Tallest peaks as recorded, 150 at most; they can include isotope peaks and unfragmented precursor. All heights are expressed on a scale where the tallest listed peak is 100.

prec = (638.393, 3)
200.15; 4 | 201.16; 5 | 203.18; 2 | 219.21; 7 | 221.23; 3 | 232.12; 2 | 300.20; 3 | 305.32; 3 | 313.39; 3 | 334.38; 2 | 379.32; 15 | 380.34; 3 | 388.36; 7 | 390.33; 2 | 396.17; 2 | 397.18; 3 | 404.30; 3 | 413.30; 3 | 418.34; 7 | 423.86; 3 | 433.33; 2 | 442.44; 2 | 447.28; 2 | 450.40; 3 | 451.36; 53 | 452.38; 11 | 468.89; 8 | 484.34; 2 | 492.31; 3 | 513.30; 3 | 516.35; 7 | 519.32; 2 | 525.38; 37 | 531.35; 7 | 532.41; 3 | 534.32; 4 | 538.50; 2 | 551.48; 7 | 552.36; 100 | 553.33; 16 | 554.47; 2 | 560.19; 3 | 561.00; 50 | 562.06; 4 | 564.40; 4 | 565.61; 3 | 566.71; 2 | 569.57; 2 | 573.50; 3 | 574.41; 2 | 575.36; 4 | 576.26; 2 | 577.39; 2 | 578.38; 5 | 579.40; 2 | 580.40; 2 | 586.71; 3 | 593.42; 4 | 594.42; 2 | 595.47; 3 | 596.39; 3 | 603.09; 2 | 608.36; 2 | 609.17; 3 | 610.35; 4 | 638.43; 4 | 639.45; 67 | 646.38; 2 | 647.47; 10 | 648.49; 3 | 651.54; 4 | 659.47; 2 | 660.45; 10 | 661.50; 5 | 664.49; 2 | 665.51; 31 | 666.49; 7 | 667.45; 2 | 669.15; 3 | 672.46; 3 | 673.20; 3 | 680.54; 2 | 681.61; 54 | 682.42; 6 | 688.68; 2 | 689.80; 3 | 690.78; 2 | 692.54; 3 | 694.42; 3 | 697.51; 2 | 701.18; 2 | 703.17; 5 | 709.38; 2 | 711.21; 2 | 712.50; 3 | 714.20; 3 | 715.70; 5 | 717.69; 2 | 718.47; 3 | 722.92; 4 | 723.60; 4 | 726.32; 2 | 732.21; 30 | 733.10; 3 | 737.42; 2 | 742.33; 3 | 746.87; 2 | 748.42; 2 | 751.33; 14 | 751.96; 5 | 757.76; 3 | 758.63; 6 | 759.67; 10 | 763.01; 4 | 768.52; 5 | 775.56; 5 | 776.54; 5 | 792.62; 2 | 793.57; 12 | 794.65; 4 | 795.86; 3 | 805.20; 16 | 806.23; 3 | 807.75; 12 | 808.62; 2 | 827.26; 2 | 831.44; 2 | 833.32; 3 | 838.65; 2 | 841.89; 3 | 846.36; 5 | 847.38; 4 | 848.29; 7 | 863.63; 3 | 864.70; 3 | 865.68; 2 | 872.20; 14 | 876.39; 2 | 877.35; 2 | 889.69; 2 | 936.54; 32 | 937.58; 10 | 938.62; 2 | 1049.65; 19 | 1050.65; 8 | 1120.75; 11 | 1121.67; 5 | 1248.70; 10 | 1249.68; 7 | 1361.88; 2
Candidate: [+304.2054]-LLEFELAQLTK[+304.2054]
Confidence: almost certain, 99%
Could also be: none
Monoisotopic mass: 1912.1495 Da | Intensity explained: 53% | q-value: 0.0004 | Source protein: Rho-associated protein kinase 1 (Rock1, Q63644) | Position in protein: 820-830 | Measured neutral mass: 1912.157 Da | Order taken from the database: F4-E5
Fragment matches: b1 (418.34) | y1 (451.36) | y1 M+1 (452.38) | b5^2 (468.89) | b6^2 (525.38) | b2 (531.35) | b2 M+1 (532.41) | y2 (552.36) | y2 M+1 (553.33) | b7^2 (561.00) | y3-18 (647.47) | b3 (660.45) | b3 M+1 (661.50) | y3 (665.51) | y3 M+1 (666.49) | b9^2 (681.61) | b10^2 (732.21) | y4-18 (775.56) | y4 (793.57) | y4 M+1 (794.65) | b5 (936.54) | b5 M+1 (937.58) | b6 (1049.65) | b6 M+1 (1050.65) | b7 (1120.75) | b7 M+1 (1121.67) | b8 (1248.70) | b8 M+1 (1249.68) | b9 (1361.88)

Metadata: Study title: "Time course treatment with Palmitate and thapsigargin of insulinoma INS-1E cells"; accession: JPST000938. Species of origin: Rattus rattus. The sample: material: INS-1E insulinoma cells; strain: INS-1E. Proteins were subjected to digestion with trypsin. For these measurements the instrument was LTQ Orbitrap Velos and fragmentation was done by CID. Fragment m/z values are accurate only to about 0.5.